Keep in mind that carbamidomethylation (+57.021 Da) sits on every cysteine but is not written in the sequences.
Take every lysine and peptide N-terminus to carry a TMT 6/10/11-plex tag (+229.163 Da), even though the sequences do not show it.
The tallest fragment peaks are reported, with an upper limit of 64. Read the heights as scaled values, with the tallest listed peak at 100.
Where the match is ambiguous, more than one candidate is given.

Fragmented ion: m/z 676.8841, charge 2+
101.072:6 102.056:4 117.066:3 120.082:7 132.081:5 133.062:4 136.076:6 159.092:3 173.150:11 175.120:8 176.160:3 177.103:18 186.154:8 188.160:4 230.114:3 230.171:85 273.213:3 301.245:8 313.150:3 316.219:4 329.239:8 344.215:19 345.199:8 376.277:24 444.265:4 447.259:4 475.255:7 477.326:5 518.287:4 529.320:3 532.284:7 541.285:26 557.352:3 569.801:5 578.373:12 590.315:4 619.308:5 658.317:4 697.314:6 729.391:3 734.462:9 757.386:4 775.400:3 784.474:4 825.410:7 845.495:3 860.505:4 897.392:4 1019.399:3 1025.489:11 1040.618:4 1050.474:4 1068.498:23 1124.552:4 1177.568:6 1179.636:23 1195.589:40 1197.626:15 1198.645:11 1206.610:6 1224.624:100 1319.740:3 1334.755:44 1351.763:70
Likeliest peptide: NM(+15.99)QGVTTK
Certainty: 70%
Next best: something unlisted, 30%
Explained peaks:
101.072 6 imm. Q
102.056 4 ?
117.066 3 ?
120.082 7 ?
132.081 5 ?
133.062 4 ?
136.076 6 ?
159.092 3 ?
173.150 11 ?
175.120 8 ?
176.160 3 ?
177.103 18 ?
186.154 8 ?
188.160 4 ?
230.114 3 ?
230.171 85 whole tag
273.213 3 ?
301.245 8 ?
313.150 3 ?
316.219 4 a1
329.239 8 ?
344.215 19 b1
345.199 8 ?
376.277 24 y1
444.265 4 ?
447.259 4 ?
475.255 7 ?
477.326 5 y2
518.287 4 ?
529.320 3 ?
532.284 7 ?
541.285 26 ?
557.352 3 ?
569.801 5 ?
578.373 12 y3
590.315 4 ?
619.308 5 b3
658.317 4 b4-H2O
697.314 6 ?
729.391 3 ?
734.462 9 y5
757.386 4 b5-H2O
775.400 3 b5
784.474 4 ?
825.410 7 ?
845.495 3 y6-NH3
860.505 4 ?
897.392 4 ?
1019.399 3 ?
1025.489 11 ?
1040.618 4 ?
1050.474 4 ?
1068.498 23 ?
1124.552 4 ?
1177.568 6 ?
1179.636 23 ?
1195.589 40 ?
1197.626 15 ?
1198.645 11 ?
1206.610 6 ?
1224.624 100 ?
1319.740 3 ?
1334.755 44 ?
1351.763 70 ?

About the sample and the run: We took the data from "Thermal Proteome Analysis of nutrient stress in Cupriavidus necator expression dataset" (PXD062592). Source species: Cupriavidus necator H16. The digestion used trypsin. Measured on Q Exactive. Fragment m/z values are singly charged equivalents where a charge could be assigned, and as recorded otherwise.